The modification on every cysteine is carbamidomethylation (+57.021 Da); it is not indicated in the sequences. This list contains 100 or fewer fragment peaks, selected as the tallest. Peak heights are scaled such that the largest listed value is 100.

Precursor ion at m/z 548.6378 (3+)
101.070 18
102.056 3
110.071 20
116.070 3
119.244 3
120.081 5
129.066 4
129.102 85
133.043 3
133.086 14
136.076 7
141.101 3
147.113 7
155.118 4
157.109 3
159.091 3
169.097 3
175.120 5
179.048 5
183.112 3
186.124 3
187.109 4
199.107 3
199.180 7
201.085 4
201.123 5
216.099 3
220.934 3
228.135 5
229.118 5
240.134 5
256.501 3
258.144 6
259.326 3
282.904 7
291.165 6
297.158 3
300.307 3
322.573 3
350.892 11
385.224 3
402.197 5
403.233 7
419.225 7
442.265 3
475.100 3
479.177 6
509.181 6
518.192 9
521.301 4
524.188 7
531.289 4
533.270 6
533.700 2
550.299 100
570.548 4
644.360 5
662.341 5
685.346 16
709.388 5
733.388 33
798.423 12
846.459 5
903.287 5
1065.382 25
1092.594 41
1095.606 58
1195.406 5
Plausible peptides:
1. GAVEKAEIIADKQSGK: 0.99
Elemental formula: C70H122N20O25 | Precursor error: +1.6 ppm | Cleavages seen: 10 of 15 | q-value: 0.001 | Protein match: Heterogeneous nuclear ribonucleoprotein A0 (Hnrnpa0, Q9CX86) | Species: Mus musculus | Neutral mass: 1642.892 Da
Identified fragments: 129.102 (y1-H2O), 733.388 (y7), 101.070 (a2), 685.346 (b7), 798.423 (b8), 419.225 (y4), 147.113 (y1), 291.165 (y3), 228.135 (b3), 402.197 (y4-NH3), 846.459 (y8), 662.341 (y6), 644.360 (y12 2+), 129.066 (b2), 187.109 (y2-NH3), 186.124 (y2-H2O), 102.056 (Imm-E)

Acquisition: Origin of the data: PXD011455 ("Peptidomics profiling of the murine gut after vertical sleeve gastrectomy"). Origin (species): Mus musculus. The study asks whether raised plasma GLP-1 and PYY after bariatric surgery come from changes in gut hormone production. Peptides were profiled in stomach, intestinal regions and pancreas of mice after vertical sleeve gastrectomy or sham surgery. Sample details: extract: 80% acetonitrile supernatant, HLB solid phase extraction, reduced and alkylated peptides. These peptides were analyzed without prior protease digestion. What were the spectra measured on? Q Exactive.